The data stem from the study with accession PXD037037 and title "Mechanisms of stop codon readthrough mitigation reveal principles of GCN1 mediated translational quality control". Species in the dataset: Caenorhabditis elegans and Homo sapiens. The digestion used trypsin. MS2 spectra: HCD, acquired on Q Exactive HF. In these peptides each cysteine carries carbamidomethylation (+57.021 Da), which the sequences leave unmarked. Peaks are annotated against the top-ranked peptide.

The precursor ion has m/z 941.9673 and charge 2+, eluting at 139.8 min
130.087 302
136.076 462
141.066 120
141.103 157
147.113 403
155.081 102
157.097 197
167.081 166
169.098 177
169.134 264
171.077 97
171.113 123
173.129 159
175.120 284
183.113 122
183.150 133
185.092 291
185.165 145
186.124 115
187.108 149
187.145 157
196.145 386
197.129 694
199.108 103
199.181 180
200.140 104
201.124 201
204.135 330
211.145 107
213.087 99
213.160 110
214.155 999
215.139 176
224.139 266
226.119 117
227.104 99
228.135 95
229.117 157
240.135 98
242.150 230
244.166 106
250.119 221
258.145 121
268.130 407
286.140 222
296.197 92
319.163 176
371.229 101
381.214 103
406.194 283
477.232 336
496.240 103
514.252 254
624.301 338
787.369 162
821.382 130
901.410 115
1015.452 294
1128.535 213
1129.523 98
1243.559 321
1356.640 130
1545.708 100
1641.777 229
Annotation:
ion	m/z
y1-NH3+	130.087
Imm-Y	136.076
y1+	147.113
int. PS-CO	157.097
int. PS-H2O	167.081
int. LP-CO	183.150
int. PS	185.092
y2-H2O+	186.124
y2-NH3+	187.108
int. TI-CO	187.145
int. TI-H2O	197.129
int. LN-CO	200.140
int. ID-CO	201.124
y2+	204.135
int. LP	211.145
a2+	214.155
int. TI	215.139
b2-H2O+	224.139
int. LN	228.135
int. ID	229.117
b2+	242.150
int. PST-H2O	268.130
int. PST	286.140
y3+	319.163
y4+	406.194
y5+	477.232
int. PSTID	514.252
y6+	624.301
y7+	787.369
y8+	901.410
y9+	1015.452
y10+	1128.535
y11+	1243.559
y12+	1356.640
y15+	1641.777
Proposed peptides: {"QLPSTIDLNNYFASDGK": 0.99}
Mods: none
Theoretical neutral mass: 1881.9109 Da
Precursor mass error: +4.9 ppm
Matched intensity: 69%
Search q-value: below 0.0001
Protein match: NUP160 middle TPR domain-containing protein (npp-6, Q8T8M4)
Residues: 265-281
Organism: Caenorhabditis elegans
Observed mass: 1881.920 Da
Order taken from the database: Q1-L2, P3-T5